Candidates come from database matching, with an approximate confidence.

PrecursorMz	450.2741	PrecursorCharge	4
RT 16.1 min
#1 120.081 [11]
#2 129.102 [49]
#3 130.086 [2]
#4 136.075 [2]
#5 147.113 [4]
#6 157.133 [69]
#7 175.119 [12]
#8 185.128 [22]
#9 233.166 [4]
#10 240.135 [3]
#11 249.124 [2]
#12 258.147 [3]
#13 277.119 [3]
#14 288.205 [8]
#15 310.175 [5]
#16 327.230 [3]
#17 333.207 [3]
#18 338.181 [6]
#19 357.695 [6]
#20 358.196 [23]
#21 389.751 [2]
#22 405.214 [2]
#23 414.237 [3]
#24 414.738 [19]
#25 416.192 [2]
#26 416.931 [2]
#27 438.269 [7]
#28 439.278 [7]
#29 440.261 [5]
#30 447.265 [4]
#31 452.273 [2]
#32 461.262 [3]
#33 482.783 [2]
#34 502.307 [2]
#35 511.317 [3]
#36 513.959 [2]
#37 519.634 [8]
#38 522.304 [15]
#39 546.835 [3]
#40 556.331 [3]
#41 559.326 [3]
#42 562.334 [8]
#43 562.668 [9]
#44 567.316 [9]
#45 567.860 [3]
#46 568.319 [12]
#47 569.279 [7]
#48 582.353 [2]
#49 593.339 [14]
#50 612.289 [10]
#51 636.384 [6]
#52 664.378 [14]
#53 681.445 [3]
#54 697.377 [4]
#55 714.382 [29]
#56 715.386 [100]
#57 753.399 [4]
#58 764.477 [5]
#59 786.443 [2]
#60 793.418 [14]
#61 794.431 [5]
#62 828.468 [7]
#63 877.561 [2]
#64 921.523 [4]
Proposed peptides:
* LKSRPVPVKEAAALYR	almost certain, 99%
Calculated monoisotopic mass: 1797.0625 Da; Explained intensity: 21%; Bonds covered: 11 of 15; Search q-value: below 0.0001; Protein match: Tetratricopeptide repeat protein (Amuc_0543, B2UP11); Position in protein: 280-295; Taxon: Akkermansia muciniphila
Matched peaks: 522.30 (y4+), 793.42 (y7+), 664.38 (y6+), 593.34 (y5+), 175.12 (y1+), 562.67 (y15+++ M+1), 519.63 (y14+++), 562.33 (y15+++), 439.28 (b8++), 338.18 (y2+), 921.52 (y8+), 461.26 (y8++), 681.45 (b6+), 559.33 (y10++), 567.86 (b10++), 877.56 (b8+), 389.75 (b7++), 136.08 (Y immonium)

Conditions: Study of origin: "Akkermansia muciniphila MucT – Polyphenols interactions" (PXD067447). The biological source of the sample is Akkermansia muciniphila ATCC BAA-835. Sample details: strain: MucT (ATCC BAA-835); material: cells; medium: basal medium; treatment: vehicle control; time: 21 h. Digestion was done with trypsin. Instrument and fragmentation method: Orbitrap Exploris 480, HCD.